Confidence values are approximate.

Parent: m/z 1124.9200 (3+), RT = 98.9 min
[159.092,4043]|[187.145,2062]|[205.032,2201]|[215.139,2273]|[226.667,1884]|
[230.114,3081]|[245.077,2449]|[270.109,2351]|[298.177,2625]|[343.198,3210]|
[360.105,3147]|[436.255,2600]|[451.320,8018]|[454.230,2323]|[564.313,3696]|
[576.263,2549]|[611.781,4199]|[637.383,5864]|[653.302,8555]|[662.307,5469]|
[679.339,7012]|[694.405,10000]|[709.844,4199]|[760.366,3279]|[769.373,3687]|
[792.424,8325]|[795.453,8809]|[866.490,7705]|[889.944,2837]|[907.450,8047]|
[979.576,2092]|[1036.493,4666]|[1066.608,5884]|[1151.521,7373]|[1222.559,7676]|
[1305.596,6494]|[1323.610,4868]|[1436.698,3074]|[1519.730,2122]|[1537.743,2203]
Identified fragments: imm(W) = 159.092; int(TL-CO) = 187.145; int(TL) = 215.139; int(TQ) = 230.114; int(DE) = 245.077; int(LTQ) = 343.198; int(DED) = 360.105; b1 = 436.255; y1 = 451.320; b2 = 564.313; y3 = 637.383; b3-NH3 = 662.307; b3 = 679.339; y4 = 694.405; b4 = 792.424; y5 = 795.453; y6 = 866.490; b5 = 907.450; y7 = 979.576; b6 = 1036.493; y8 = 1066.608; b7 = 1151.521; b8 = 1222.559; b9-H2O = 1305.596; b9 = 1323.610; b10 = 1436.698; b11-H2O = 1519.730; b11 = 1537.743
Matches:
1. (+304.21)-MQDLDEDATLTQLATAWVSLATGGEK(+304.21) (prob. 0.99)
Theoretical neutral mass: 3371.7416 Da | Protein match: Coatomer subunit epsilon (COPE, O14579) | Protein positions: 172-197 | Protein's organism: Homo sapiens | Residues whose order the peaks leave open: Q12-V18, G24-E25

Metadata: The specimen is from Homo sapiens. Sample conditions: strain: LNCaP; material: nuclear lysate. Digestion was done with trypsin. Fragmentation was carried out by HCD, with Orbitrap Exploris 480 as the instrument.